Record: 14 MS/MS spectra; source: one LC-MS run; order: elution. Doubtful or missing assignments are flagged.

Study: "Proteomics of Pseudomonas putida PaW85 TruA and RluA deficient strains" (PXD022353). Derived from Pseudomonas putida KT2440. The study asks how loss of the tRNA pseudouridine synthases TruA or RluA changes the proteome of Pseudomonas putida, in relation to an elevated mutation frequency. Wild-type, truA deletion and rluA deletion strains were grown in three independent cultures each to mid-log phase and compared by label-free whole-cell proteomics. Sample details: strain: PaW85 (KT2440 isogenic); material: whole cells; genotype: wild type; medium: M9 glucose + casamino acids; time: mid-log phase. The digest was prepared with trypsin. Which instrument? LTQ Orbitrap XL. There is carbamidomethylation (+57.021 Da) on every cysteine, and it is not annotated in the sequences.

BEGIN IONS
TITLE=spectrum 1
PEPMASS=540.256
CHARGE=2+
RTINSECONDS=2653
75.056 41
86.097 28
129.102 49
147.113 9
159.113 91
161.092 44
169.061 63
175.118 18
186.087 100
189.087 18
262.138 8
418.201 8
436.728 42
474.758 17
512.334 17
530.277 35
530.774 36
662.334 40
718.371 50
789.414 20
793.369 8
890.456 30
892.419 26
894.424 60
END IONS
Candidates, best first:
1. GQTMTEAVDK: almost certain, 99%
Modified residues: none
Molecular formula: C43H74N12O18S
Peak assignments: 147.113 [y1+], 262.138 [y2+], 662.334 [y6+], 793.369 [y7+], 894.424 [y8+], 186.087 [b2+], 129.102 [y1-H2O+], 169.061 [b2-NH3+]

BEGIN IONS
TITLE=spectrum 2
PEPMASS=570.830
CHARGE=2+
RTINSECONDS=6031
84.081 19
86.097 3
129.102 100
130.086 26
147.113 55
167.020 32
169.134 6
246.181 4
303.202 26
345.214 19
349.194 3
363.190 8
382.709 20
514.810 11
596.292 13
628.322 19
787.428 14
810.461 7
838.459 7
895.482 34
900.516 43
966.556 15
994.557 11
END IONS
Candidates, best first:
1. VREGWPIGVK: almost certain, 99%
Modified residues: none
Molecular formula: C53H85N15O13
Peak assignments: 147.113 [y1+], 246.181 [y2+], 303.202 [y3+], 628.322 [b5+], 363.190 [b6++], 838.459 [b7+], 895.482 [b8+], 994.557 [b9+], 129.102 [y1-H2O+], 130.086 [y1-NH3+], 810.461 [a7+], 966.556 [a9+], 84.081 [immonium K-NH3], 86.097 [immonium L/I]

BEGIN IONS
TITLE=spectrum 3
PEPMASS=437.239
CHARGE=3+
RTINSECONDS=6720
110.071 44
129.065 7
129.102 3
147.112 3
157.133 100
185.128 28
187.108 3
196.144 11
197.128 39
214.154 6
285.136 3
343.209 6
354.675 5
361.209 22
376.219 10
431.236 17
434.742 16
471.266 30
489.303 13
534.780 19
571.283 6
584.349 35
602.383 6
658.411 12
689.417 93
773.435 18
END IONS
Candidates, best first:
1. QIAEFHLQAPR: almost certain, 99%
Modified residues: none
Molecular formula: C59H92N18O16
Peak assignments: 343.209 [y3+], 471.266 [y4+], 584.349 [y5+], 361.209 [y6++], 434.742 [y7++], 534.780 [y9++], 571.283 [b5-H2O+], 354.675 [b6-H2O++], 214.154 [a2+], 431.236 [precursor-H2O+++], 110.071 [immonium H]

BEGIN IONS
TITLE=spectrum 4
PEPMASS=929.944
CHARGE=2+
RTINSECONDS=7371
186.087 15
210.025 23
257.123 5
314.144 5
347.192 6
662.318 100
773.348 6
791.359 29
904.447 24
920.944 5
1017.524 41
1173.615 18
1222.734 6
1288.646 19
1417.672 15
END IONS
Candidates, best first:
1. AGQGQEDGVLLEPSMAEK: almost certain, 99%
Modified residues: none
Molecular formula: C77H127N21O30S
Peak assignments: 347.192 [y3+], 662.318 [y6+], 791.359 [y7+], 904.447 [y8+], 1017.524 [y9+], 1173.615 [y11+], 1288.646 [y12+], 1417.672 [y13+], 257.123 [b3+], 314.144 [b4+], 773.348 [y7-H2O+], 920.944 [precursor-H2O++], 186.087 [int(GQ)]

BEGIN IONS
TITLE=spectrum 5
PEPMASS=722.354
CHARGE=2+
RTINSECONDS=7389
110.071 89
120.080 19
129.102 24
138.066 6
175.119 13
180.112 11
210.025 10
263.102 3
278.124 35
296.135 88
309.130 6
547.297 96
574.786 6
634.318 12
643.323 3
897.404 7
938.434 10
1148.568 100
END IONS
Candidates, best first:
1. SAHPLFEDPQFR: highly likely, 90%
Modified residues: none
Molecular formula: C66H94N18O19
Peak assignments: 175.119 [y1+], 547.297 [y4+], 938.434 [y7+], 1148.568 [y9+], 574.786 [y9++], 643.323 [y10++], 296.135 [b3+], 897.404 [b8+], 634.318 [y10-H2O++], 278.124 [b3-H2O+], 110.071 [immonium H], 120.080 [immonium F]

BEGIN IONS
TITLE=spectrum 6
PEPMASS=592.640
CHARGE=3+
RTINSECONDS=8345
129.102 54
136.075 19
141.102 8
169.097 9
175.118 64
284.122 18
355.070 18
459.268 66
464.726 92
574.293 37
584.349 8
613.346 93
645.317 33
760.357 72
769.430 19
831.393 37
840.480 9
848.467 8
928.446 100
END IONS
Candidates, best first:
1. AKVALFSMPADADGVQR: highly likely, 90%
Modified residues: none
Molecular formula: C77H126N22O24S
Peak assignments: 175.118 [y1+], 459.268 [y4+], 574.293 [y5+], 760.357 [y7+], 831.393 [y8+], 928.446 [y9+], 464.726 [y9++], 848.467 [b8+], 141.102 [b3-H2O++], 169.097 [int(PA)], 284.122 [int(PAD)]

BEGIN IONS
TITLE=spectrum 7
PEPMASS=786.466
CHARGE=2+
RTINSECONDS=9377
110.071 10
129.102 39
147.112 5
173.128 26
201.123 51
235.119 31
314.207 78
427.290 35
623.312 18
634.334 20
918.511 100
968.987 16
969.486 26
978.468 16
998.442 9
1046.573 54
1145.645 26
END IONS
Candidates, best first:
1. SLLLVQPGQVFSRK: highly likely, 90%
Modified residues: none
Molecular formula: C72H122N20O19
Peak assignments: 147.112 [y1+], 918.511 [y8+], 1046.573 [y9+], 1145.645 [y10+], 201.123 [b2+], 314.207 [b3+], 427.290 [b4+], 129.102 [y1-H2O+], 173.128 [a2+]

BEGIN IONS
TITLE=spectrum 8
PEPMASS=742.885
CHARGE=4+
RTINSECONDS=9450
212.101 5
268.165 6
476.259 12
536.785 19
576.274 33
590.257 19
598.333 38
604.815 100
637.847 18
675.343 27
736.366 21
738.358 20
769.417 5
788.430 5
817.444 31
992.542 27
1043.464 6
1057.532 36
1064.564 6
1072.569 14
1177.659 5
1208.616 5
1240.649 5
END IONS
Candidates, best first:
1. TATVDRAHLVLPAASFAEGDGTLVSQEGR: about even, 60%
Peak assignments: 576.274 [y5+], 675.343 [y6+], 788.430 [y7+], 1064.564 [b10+], 1177.659 [b11+], 1240.649 [b25++], 817.444 [b16-NH3++]

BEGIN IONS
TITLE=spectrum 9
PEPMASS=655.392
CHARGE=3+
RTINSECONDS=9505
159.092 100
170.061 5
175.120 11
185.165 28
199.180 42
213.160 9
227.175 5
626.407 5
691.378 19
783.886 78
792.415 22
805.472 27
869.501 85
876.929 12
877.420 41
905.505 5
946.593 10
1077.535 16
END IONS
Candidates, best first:
1. LLGAPRPQLILTGSTSALR: highly likely, 90%
Modified residues: none
Molecular formula: C87H154N26O25
Peak assignments: 175.120 [y1+], 691.378 [y7+], 792.415 [y8+], 905.505 [y9+], 805.472 [y15++], 869.501 [y17++], 227.175 [b2+], 946.593 [b9+], 199.180 [a2+]

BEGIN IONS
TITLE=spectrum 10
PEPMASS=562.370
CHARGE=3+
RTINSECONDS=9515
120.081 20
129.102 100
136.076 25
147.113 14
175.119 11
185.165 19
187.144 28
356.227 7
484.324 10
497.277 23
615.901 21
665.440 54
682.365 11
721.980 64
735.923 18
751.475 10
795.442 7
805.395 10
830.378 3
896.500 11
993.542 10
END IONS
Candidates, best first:
1. GGKLVLRPLPGLPVIR: highly likely, 90%
Modified residues: none
Molecular formula: C79H141N23O17
Peak assignments: 175.119 [y1+], 484.324 [y4+], 751.475 [y7+], 615.901 [y11++], 665.440 [y12++], 721.980 [y13++], 356.227 [b4+]

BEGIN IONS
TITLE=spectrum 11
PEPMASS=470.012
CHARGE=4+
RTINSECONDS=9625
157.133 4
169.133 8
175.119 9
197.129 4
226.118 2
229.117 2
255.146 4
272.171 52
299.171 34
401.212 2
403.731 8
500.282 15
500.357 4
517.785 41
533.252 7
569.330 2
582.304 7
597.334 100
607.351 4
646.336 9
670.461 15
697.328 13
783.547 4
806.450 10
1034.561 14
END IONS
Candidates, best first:
1. DKHLIGAAIDVFPVEPR: almost certain, 99%
Modified residues: none
Molecular formula: C86H137N23O24
Peak assignments: 175.119 [y1+], 272.171 [y2+], 401.212 [y3+], 500.282 [y4+], 597.334 [y5+], 299.171 [y5++], 607.351 [b5+], 806.450 [b8+], 403.731 [b8++], 1034.561 [b10+], 517.785 [b10++], 255.146 [y2-NH3+], 226.118 [b2-H2O+], 169.133 [int(PV-CO)], 197.129 [int(PV)], 229.117 [int(ID)]

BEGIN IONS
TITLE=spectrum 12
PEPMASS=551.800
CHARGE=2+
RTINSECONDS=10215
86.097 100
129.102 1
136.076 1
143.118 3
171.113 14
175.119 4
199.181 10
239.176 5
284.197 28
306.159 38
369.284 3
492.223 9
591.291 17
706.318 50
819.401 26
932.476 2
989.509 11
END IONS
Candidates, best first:
1. LGLIDVADMR: almost certain, 99%
Modified residues: none
Molecular formula: C47H83N13O15S
Peak assignments: 175.119 [y1+], 306.159 [y2+], 492.223 [y4+], 591.291 [y5+], 706.318 [y6+], 819.401 [y7+], 989.509 [y9+], 171.113 [b2+], 284.197 [b3+], 143.118 [a2+], 86.097 [immonium L/I]

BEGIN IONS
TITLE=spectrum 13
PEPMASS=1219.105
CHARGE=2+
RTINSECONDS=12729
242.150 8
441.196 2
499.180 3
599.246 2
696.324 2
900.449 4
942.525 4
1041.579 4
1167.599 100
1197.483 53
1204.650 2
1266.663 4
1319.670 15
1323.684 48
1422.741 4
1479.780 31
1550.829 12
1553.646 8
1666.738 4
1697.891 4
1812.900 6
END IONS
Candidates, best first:
1. LQYGYDFAGVGVPGLSTSLSYSR: highly likely, 90%
Modified residues: none
Molecular formula: C111H165N27O35
Peak assignments: 900.449 [y8+], 1167.599 [y11+], 1266.663 [y12+], 1323.684 [y13+], 1422.741 [y14+], 1479.780 [y15+], 1550.829 [y16+], 1697.891 [y17+], 242.150 [b2+], 1812.900 [b18+], 499.180 [int(YGYD)]

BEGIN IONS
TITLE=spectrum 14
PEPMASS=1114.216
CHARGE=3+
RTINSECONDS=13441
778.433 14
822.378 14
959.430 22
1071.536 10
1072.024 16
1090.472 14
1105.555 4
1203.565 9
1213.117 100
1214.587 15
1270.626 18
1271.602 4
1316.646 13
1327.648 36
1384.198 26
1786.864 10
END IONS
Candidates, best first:
1. AAGCTLLNDPSVIELGGEQVLLMHGDTLCTR: highly likely, 90%
Modified residues: only the fixed ones
Molecular formula: C140H234N40O48S3
Peak assignments: 822.378 [y7+], 959.430 [y8+], 1090.472 [y9+], 1203.565 [y10+], 1316.646 [y11+], 1786.864 [y16+], 1071.536 [y19++], 1213.117 [y22++], 1270.626 [y23++], 1327.648 [y24++], 1384.198 [y25++]